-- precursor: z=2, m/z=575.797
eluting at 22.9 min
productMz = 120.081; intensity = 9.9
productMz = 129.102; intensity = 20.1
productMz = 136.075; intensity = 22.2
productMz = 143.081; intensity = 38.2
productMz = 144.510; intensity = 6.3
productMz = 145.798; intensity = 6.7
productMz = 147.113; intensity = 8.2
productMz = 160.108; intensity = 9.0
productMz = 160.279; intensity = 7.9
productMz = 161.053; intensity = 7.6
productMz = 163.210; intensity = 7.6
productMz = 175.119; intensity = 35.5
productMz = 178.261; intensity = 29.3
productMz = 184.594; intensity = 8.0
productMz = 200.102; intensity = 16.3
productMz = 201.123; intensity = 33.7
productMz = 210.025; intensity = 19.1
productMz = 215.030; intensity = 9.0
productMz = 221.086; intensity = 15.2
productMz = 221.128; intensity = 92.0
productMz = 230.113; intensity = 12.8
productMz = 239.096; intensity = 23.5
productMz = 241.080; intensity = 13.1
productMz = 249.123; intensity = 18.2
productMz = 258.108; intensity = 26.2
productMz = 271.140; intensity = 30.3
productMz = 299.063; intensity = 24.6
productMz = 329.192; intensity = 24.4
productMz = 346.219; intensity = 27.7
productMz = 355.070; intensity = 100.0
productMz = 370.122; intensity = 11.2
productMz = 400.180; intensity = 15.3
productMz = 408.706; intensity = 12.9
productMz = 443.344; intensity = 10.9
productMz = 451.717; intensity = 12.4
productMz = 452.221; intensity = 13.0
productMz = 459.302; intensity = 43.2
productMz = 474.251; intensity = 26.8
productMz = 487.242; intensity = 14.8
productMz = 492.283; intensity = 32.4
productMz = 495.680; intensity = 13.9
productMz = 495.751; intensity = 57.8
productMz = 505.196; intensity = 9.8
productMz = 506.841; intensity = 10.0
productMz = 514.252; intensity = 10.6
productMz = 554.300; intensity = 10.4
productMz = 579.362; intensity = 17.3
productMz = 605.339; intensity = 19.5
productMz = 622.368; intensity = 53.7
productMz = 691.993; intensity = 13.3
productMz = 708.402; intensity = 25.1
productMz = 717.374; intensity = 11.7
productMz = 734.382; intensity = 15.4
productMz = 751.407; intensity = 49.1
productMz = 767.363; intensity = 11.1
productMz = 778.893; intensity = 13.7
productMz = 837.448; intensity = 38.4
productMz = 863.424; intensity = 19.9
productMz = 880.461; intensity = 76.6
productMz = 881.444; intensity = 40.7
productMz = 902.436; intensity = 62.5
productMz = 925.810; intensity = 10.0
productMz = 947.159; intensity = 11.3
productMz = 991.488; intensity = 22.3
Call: AAQEEYIK(carb)R (confidence 0.90)
Mods: carbamylation on K8
Calculated monoisotopic mass: 1149.5778 Da
Explained intensity: 31%
Cleavages seen: 7 of 8
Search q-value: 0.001
Order not shown by the fragments: none
Labelled peaks: 175.12 (y_1), 346.22 (y_2), 459.30 (y_3), 622.37 (y_4), 751.41 (y_5), 143.08 (b_2), 271.14 (b_3), 400.18 (b_4), 329.19 (y_2-NH3), 605.34 (y_4-NH3), 734.38 (y_5-NH3), 863.42 (y_6-NH3), 991.49 (y_7-NH3), 495.75 (y_7-H2O++), 136.08 (imm Y)

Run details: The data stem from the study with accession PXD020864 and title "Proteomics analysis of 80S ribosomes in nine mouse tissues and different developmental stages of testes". Taxon: Mus musculus. Conditions of this sample: material: brain; time: adult; extract: 80S ribosome (monosome) proteins. The digestion used trypsin. Recorded with HCD fragmentation (instrument: Orbitrap Fusion Lumos).